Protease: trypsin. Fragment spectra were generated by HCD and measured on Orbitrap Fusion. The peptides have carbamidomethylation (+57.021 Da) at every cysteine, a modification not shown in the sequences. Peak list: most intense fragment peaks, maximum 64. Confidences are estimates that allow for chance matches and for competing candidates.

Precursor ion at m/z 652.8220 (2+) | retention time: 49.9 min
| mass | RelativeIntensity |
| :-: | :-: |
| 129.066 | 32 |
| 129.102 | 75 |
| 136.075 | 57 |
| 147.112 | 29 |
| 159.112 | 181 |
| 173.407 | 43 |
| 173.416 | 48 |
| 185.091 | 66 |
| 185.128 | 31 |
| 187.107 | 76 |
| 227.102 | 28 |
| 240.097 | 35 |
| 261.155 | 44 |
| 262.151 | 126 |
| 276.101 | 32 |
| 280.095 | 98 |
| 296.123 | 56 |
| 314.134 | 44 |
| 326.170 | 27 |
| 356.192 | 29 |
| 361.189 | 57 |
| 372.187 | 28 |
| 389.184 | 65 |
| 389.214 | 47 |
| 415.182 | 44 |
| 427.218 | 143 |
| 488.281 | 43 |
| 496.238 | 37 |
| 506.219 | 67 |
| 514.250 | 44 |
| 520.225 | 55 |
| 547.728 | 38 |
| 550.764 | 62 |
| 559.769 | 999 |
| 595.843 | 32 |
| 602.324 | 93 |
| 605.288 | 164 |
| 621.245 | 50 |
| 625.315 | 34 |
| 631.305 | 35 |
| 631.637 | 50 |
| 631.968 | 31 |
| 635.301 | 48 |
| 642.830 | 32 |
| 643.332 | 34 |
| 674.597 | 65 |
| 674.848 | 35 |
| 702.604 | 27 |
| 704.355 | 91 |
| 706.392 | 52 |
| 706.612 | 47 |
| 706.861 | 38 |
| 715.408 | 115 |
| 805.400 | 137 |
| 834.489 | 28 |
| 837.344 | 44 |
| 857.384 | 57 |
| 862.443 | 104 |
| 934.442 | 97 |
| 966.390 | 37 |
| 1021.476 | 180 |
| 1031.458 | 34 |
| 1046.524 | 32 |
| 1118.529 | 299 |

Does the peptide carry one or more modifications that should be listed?
No.

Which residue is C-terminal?
Arginine, R.

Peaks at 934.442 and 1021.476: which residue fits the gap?
Measured gap 87.034 versus residue mass 87.032: a match to serine (S).

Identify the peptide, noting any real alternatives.
SVPSETVVEDSR, 0.99

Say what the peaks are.
159.112,a2
185.091,internal PS
187.107,b2
262.151,y2
296.123,internal PSE-H2O
314.134,internal PSE
415.182,internal PSET
506.219,y4
514.250,internal PSETV
550.764,y10-H2O^2
559.769,y10^2
605.288,y5
704.355,y6
805.400,y7
934.442,y8
1021.476,y9
1118.529,y10